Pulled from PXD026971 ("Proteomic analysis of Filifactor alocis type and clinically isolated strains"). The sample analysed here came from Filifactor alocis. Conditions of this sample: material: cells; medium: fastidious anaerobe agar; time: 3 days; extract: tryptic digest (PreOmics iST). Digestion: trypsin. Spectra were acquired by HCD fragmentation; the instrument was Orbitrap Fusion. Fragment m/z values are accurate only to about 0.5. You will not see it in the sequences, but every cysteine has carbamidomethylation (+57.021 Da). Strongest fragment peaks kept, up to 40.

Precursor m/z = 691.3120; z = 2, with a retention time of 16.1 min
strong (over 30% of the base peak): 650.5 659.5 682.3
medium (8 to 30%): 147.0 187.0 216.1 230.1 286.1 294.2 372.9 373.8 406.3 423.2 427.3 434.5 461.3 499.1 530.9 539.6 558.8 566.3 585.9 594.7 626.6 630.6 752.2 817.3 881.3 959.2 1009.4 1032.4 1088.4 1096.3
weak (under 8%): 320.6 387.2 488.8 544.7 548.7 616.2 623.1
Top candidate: EGVSKEEAEEM[Oxidation]K
Confidence in the match: secure, 99%
Next best: none found
PTMs: oxidation on M11; Monoisotopic mass: 1380.6079 Da; Matched intensity: 35%; Protein match: Large ribosomal subunit protein bL12 (rplL, D6GQ77); Location: 98-109
Ion assignments: 147.0: y1; 187.0: b2; 286.1: b3; 294.2: y2; 423.2: y3; 544.7: b10^2; 548.7: y9^2; 623.1: y5; 682.3: parent-18^2; 752.2: y6; 881.3: y7; 1009.4: y8; 1088.4: b10; 1096.3: y9